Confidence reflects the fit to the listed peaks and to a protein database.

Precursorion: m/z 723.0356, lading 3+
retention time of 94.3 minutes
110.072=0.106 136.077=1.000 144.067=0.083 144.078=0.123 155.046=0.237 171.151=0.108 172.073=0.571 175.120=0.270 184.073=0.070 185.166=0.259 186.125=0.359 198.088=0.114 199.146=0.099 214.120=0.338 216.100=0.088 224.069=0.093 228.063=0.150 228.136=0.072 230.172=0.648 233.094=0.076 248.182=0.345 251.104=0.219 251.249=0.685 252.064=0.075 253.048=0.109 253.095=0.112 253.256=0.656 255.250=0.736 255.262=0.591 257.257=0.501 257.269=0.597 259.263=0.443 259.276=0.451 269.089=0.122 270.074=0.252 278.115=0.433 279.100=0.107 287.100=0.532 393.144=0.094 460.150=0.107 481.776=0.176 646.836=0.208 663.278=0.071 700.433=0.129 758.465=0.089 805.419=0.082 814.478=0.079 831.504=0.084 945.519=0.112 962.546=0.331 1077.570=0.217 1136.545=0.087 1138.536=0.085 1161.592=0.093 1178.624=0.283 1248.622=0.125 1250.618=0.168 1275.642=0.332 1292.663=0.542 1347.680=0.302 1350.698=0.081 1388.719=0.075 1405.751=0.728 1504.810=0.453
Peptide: NGDYNVVINTDMNNK[+229.1629]AR [0.99]
Molecular formula: C87[13C]4H148N27[15N]O31S; Calculated mass: 2166.0691 Da; Mass error: +7.3 ppm; Share of listed intensity explained: 57%; Cleavages seen: 10 of 16; Organism: Mytilus galloprovincialis; Order taken from the database: N1-G2, Y4-V6, N13-A16
Explained peaks: immonium Y = 136.077 | a2 = 144.078 | b2-17 = 155.046 | int VV-28 = 171.151 | b2 = 172.073 | y1 = 175.120 | int NV-28 = 186.125 | int NT-18 = 198.088 | int VV = 199.146 | int NV = 214.120 | int NT = 216.100 | int IN = 228.136 | intact tag = 230.172 | int DY-28 = 251.104 | b3-18 = 269.089 | b3-17 = 270.074 | int YN = 278.115 | int DY = 279.100 | b3 = 287.100 | int DYN = 393.144 | y6^2 = 481.776 | y9^2 = 646.836 | b6 = 663.278 | y4-17 = 700.433 | y5-17 = 814.478 | y5 = 831.504 | y6-17 = 945.519 | y6 = 962.546 | y7 = 1077.570 | y8-17 = 1161.592 | y8 = 1178.624 | y9-17 = 1275.642 | y9 = 1292.663 | y10-17 = 1388.719 | y10 = 1405.751 | y11 = 1504.810

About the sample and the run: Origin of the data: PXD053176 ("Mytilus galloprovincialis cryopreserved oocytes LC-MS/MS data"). Material from Mytilus galloprovincialis was analysed. Conditions of this sample: material: oocytes; multiplexed conditions: seawater control, DMSO 1.5 M, ethylene glycol 1.5 M, each cryoprotectant with flash freezing or monitored slow freezing; fraction: 8. For digestion, trypsin was used. Instrument: LTQ Orbitrap Elite.